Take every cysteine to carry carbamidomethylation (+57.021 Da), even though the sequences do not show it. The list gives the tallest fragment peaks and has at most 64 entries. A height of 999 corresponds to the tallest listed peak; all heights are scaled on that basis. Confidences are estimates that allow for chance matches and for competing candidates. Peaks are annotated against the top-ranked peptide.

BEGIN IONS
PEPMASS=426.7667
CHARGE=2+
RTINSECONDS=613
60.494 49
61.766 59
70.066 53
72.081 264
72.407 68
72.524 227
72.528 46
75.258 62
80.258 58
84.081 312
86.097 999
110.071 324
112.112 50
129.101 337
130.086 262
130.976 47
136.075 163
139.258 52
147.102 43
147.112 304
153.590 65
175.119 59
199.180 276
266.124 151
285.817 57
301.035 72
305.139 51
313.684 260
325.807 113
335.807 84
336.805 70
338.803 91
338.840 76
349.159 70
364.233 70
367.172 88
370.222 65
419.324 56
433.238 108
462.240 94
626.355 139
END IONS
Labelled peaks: 147.112 = y1 +K; 626.355 = y5; 313.684 = y5++; 370.222 = y6++ +L; 364.233 = b3 +LLH; 129.101 = y1-H2O; 130.086 = y1-NH3; 199.180 = a2; 266.124 = HQ internal; 349.159 = HQT-H2O internal; 367.172 = HQT internal; 84.081 = Imm-K-NH3; 86.097 = Imm-L/I; 110.071 = Imm-H
ID: LLHQTIK 0.90
Bonds covered: 4 of 6; Protein match: Leucine--tRNA ligase (leuS, A0A0K2GJ43); Position in protein: 666-672; Protein's organism: Nitrospira moscoviensis; Stretches of unproven order: Q4-I6

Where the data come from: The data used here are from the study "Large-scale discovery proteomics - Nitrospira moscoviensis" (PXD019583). Species sampled: Nitrospira moscoviensis. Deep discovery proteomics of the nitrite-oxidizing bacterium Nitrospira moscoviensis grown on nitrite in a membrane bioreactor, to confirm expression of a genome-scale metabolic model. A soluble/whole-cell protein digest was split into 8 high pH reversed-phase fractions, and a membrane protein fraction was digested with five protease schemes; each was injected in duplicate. Recorded for this sample: run type: fraction series; strain: M-1; genome: NZ_CP011801.1; material: cells; medium: NOB mineral salts medium with nitrite; setting: membrane bioreactor, steady state; extract: soluble protein fraction, high pH reversed-phase fractionated; fraction: high pH fraction 5. Protein digestion was performed with trypsin. Recorded on Q Exactive.